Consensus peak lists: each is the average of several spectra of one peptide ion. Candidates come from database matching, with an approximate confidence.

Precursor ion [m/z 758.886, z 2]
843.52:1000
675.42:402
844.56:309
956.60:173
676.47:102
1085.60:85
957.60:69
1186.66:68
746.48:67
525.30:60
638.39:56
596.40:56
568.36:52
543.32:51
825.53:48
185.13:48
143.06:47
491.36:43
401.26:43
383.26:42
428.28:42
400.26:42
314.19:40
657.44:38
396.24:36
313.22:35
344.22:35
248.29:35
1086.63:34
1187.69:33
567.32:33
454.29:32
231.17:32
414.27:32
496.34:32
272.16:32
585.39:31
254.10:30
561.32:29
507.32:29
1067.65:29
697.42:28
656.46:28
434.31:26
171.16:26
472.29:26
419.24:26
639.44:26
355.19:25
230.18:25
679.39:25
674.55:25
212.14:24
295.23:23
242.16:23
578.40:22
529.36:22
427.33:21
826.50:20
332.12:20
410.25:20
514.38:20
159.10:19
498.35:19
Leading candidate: AASTTELPAPSGWTK
Estimated probability: 0.99
Other contenders: nothing close
PTMs: none
Formula: C67H105N17O23
Monoisotopic mass: 1515.7569 Da
Stretches of unproven order: S3-T4, T14-K15
Marked peaks: b2 143.06 | immonium W 159.10 | b3-H2O 212.14 | y2-NH3 231.17 | y2 248.29 | b4-H2O 313.22 | b5-H2O 414.27 | y3 434.31 | y4 491.36 | y5 578.40 | b7-H2O 656.46 | y6-H2O 657.44 | b7 674.55 | y6 675.42 | y6 isotope 676.47 | y7 746.48 | y8-H2O 825.53 | y8 843.52 | y8 isotope 844.56 | y9 956.60 | y9 isotope 957.60 | y10-H2O 1067.65 | y10 1085.60 | y10 isotope 1086.63 | y11 1186.66 | y11 isotope 1187.69

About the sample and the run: Species sampled: Zea mays. Fragmentation type: HCD. Low-resolution MS/MS; allow 0.5 m/z on fragment masses.